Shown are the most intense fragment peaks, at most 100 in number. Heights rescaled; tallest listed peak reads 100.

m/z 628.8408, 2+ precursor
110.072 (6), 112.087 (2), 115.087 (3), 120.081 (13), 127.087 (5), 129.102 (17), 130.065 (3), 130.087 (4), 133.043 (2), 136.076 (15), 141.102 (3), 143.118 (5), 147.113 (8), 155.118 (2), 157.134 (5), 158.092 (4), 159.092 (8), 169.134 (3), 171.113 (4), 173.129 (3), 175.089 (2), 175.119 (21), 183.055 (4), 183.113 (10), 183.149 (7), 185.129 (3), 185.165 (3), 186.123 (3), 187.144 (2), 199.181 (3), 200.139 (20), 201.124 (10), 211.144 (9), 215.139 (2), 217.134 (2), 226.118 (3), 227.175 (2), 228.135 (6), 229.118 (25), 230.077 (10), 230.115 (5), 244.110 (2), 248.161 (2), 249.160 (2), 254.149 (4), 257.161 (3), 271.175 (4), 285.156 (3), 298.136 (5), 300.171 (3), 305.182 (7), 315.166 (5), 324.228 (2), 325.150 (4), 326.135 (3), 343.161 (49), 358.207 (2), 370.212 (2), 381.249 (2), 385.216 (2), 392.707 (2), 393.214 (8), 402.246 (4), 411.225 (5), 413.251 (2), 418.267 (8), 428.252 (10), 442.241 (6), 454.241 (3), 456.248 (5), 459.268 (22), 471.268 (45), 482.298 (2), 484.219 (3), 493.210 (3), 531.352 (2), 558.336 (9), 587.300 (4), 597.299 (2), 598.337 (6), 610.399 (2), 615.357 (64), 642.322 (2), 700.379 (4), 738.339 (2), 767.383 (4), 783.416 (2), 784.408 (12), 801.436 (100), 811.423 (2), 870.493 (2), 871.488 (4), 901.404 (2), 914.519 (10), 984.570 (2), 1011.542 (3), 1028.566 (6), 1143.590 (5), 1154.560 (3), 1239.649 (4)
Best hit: LDNIWGVGGGIR [99%]
Mods: none | Molecular formula: C56H89N17O16 | Calculated mass: 1255.6673 Da | Explained intensity: 60% | Cleavages seen: 9 of 11 | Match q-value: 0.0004 | Order not fixed by the main ion series: G9-I11
Peak identities:
- imm(R-NH3), 112.087
- internal GI-CO, 143.118
- y_1-NH3, 158.092
- imm(W), 159.092
- internal GI, 171.113
- y_1, 175.119
- internal NI-CO, 200.139
- a_2, 201.124
- internal NI, 228.135
- b_2, 229.118
- internal DN, 230.077
- internal WG, 244.110
- y_2-NH3, 271.175
- internal GGGI, 285.156
- internal IW, 300.171
- a_3, 315.166
- b_3-H2O, 325.150
- b_3-NH3, 326.135
- b_3, 343.161
- y_4-NH3, 385.216
- y_8-NH3(2+), 392.707
- y_4, 402.246
- a_4, 428.252
- y_5-NH3, 442.241
- b_4, 456.248
- y_5, 459.268
- y_6, 558.336
- y_7-NH3, 598.337
- y_7, 615.357
- b_5, 642.322
- y_8-NH3, 784.408
- y_8, 801.436
- y_9, 914.519
- y_10-NH3, 1011.542
- y_10, 1028.566
- y_11, 1143.590

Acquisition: The study covers Spodoptera frugiperda and Trichoplusia ni. Recorded for this sample: strain: Sf21; material: cells; extract: tryptic peptides, high pH reversed-phase prefractionated; method: MaxQuant Andromeda peak list, HCD FTMS. The digesting enzyme was trypsin. The software merged each recognised isotope cluster into one peak at charge 1.